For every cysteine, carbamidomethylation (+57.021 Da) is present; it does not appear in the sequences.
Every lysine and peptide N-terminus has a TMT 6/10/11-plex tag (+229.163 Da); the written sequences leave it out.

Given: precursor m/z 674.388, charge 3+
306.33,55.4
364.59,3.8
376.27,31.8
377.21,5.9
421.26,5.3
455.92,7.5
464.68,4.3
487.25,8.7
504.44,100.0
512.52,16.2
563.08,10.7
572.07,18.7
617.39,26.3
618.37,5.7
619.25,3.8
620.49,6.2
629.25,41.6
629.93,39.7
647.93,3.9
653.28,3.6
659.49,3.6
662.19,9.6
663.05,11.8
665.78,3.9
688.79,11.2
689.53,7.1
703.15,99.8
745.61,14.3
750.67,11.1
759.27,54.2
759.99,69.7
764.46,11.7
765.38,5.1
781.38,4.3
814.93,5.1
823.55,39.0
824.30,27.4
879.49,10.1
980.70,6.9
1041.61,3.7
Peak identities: y2 504.44, b10^2+ 703.15, b11^2+ 759.27, b9^2+ 629.25, y1 376.27, y3 617.39, b8^2+ 572.07, b7-H2O^2+ 512.52, y11-H2O^2+ 745.61, y4 764.46, b11-H2O^2+ 750.67, b8-H2O^2+ 563.08, y5 879.49, y2-NH3 487.25, b6-H2O^2+ 455.92, b9-H2O^2+ 620.49, y3 M+1 618.37, b5^2+ 421.26, y4 M+1 765.38, b6^2+ 464.68, b7 1041.61
Suggested sequence: FHVDISLTDFIQK (very strong, 99%)
Mods: only the fixed ones
Elemental formula: C89[13C]8H151N19[15N]2O25
Explained intensity: 61%
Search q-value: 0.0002
Source protein: Lysine--tRNA ligase (KARS1, Q15046)
Protein positions: 99-111
Organism: Homo sapiens
Neutral mass: 2020.142 Da
Residues whose order the peaks leave open: F1-I5

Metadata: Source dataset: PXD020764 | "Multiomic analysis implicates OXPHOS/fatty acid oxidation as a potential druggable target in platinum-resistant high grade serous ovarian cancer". The sample under study is from Homo sapiens. Cell lysates digested, acetyl-lysine peptides enriched with an antibody, TMT-10plex labelled with a pooled bridge channel, analysed by LC-MS/MS on an Orbitrap Fusion. Experimental condition: material: cells; health: high grade serous ovarian cancer; extract: acetyl-lysine peptide enrichment (acetylome); multiplexed conditions: cell line pairs (platinum-sensitive and resistant), carboplatin 8 h, 24 h or vehicle, plus bridge channel. The peptides result from digestion with trypsin. Spectra from Orbitrap Fusion, fragmentation method CID. Fragment masses are of low resolution, good to about 0.5 m/z.